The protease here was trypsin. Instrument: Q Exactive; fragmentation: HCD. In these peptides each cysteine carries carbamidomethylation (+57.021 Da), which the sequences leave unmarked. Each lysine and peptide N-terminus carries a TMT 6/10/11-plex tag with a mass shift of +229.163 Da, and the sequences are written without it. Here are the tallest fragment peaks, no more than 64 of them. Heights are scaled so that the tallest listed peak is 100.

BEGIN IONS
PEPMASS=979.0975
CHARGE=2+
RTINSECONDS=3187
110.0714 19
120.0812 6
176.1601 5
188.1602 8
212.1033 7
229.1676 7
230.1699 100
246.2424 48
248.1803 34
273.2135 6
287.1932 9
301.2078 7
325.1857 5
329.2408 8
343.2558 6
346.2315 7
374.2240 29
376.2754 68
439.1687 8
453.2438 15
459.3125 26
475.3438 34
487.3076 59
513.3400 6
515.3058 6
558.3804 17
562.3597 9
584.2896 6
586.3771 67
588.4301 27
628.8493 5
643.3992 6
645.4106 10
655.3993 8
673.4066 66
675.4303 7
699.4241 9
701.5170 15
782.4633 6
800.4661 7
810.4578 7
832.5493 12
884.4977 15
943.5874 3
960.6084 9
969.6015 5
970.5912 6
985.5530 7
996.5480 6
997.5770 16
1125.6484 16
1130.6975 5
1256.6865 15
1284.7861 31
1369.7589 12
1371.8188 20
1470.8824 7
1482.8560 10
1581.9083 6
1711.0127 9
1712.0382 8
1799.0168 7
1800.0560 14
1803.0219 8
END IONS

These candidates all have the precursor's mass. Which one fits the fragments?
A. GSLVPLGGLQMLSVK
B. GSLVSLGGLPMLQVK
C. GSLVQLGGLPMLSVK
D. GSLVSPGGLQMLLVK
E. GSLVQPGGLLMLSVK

Which one? D, GSLVSPGGLQMLLVK.

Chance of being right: 99%
Ions assigned: internal PGG at 212.10, tag ion at 230.17, b1+ at 287.19, internal PGGL at 325.19, a2+ at 346.23, b2+ at 374.22, y1+ at 376.28, internal PGGLQ at 453.24, a3+ at 459.31, y2+ at 475.34, b3+ at 487.31, a4+ at 558.38, internal PGGLQM at 584.29, b4+ at 586.38, y3+ at 588.43, a5+ at 645.41, b5-H2O+ at 655.40, b5+ at 673.41, y4+ at 701.52, y5+ at 832.55, b8+ at 884.50, y6-NH3+ at 943.59, y6+ at 960.61, precursor-NH3++ at 970.59, b9+ at 997.58, b10+ at 1125.65, y8+ at 1130.70, b11+ at 1256.69, y10+ at 1284.79, b12+ at 1369.76, y11+ at 1371.82, y12+ at 1470.88, b13+ at 1482.86, b14+ at 1581.91